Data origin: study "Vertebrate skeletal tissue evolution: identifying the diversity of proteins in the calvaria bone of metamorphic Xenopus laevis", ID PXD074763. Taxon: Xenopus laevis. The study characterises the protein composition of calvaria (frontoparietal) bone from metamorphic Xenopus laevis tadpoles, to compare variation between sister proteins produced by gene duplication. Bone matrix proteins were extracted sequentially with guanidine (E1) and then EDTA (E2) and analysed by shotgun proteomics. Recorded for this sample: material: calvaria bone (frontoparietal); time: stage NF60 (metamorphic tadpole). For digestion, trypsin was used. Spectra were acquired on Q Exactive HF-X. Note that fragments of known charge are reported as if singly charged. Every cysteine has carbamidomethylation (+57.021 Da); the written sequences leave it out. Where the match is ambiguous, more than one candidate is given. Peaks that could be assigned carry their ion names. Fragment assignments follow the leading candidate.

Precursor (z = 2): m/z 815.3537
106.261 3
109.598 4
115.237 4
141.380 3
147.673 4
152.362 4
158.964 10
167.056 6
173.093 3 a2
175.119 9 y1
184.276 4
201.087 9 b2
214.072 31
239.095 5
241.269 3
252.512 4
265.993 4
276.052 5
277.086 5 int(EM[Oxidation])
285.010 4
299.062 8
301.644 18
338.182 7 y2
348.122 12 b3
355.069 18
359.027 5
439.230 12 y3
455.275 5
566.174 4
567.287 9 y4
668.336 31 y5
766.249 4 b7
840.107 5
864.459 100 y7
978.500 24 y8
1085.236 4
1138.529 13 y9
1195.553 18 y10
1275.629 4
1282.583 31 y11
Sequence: AEM[Oxidation]SGCNPVTQTYR
Chance of being right: 0.99
Modified residues: oxidation on M3
Elemental formula: C65H104N20O25S2
Error: +0.3 ppm
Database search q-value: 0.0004